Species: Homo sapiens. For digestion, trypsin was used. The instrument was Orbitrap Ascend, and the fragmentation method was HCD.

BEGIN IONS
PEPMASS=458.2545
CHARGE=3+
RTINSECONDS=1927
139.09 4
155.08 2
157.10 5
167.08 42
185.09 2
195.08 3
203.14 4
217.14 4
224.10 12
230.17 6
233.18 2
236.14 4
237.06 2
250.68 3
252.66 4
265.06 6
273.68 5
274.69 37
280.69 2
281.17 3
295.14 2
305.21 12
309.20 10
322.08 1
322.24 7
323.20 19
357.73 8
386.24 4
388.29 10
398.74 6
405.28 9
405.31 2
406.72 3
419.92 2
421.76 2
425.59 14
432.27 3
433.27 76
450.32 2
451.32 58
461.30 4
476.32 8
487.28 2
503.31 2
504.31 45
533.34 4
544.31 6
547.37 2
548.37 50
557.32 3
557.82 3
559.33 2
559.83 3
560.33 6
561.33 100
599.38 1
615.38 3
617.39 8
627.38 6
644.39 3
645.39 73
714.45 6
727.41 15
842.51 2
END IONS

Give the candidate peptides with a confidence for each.
(tmtpro)-QAGPS(ph)PK(tmtpro) - confident, 99%

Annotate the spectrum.
155.08 [internal GP], 237.06 [internal PS(ph)-CO], 265.06 [internal PS(ph)], 274.69 [y_2++], 305.21 [intact tag], 309.20 [y_3-H3PO4++], 322.08 [internal GPS(ph)], 357.73 [y_4-H3PO4++], 386.24 [y_5-H3PO4++], 405.28 [a_1], 406.72 [y_4++], 421.76 [y_6-H3PO4++], 425.59 [precursor-H3PO4+++], 433.27 [b_1], 451.32 [y_1], 476.32 [a_2], 487.28 [b_2-NH3], 504.31 [b_2], 533.34 [a_3], 544.31 [b_3-NH3], 548.37 [y_2], 561.33 [b_3], 617.39 [y_3-H3PO4], 714.45 [y_4-H3PO4], 727.41 [b_5-H3PO4], 842.51 [y_6-H3PO4]

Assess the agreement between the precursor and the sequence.
Calc. m/z 458.2542, error +0.6 ppm.